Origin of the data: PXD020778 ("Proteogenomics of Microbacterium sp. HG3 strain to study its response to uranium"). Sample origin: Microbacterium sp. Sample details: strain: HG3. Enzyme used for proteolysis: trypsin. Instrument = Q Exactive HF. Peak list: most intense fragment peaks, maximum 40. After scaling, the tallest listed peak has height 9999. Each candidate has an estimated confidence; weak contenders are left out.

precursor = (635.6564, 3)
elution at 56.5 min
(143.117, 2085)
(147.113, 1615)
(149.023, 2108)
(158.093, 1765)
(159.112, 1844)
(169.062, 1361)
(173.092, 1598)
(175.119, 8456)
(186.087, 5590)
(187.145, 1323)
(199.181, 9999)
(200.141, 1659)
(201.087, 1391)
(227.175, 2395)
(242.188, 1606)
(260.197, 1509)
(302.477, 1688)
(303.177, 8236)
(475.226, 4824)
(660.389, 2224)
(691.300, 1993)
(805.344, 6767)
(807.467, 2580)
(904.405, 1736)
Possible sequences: {"LLSGTTVTEVVNTDGDQR": "fairly confident"}
Theoretical neutral mass: 1903.9487 Da
Error: -0.7 ppm
Share of listed intensity explained: 60%
Protein: ATP-dependent zinc metalloprotease FtsH (ftsH, A0ACD4B7K3)
Order taken from the database: S3-V10, T13-D14, G15-D16
Assignments: y1 = 175.119, y2 = 303.177, y4 = 475.226, y6 = 691.300, y7 = 805.344, y8 = 904.405, b2 = 227.175, y1-17 = 158.093, a2 = 199.181